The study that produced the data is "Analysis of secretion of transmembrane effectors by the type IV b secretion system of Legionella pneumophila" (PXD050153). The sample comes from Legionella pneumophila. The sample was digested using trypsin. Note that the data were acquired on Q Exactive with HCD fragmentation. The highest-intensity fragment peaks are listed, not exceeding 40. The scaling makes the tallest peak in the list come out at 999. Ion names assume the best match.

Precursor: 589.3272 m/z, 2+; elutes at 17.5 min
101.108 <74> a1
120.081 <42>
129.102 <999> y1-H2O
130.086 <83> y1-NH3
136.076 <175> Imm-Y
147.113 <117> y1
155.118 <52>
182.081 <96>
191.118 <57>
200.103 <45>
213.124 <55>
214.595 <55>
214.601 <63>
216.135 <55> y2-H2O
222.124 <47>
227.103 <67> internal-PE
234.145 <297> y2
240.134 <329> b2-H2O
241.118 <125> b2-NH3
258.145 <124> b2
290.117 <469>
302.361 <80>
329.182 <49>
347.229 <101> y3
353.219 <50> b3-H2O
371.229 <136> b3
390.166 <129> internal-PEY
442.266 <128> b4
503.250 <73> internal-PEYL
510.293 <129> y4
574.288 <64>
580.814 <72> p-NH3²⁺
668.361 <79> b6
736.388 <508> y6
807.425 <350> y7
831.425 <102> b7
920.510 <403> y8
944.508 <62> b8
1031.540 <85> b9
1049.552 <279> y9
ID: KEIAPEYLSK (secure, 99%)
Molecular formula: C54H88N12O17 | Explained intensity: 81% | Measured neutral mass: 1176.640 Da | Order not fixed by the main ion series: P5-E6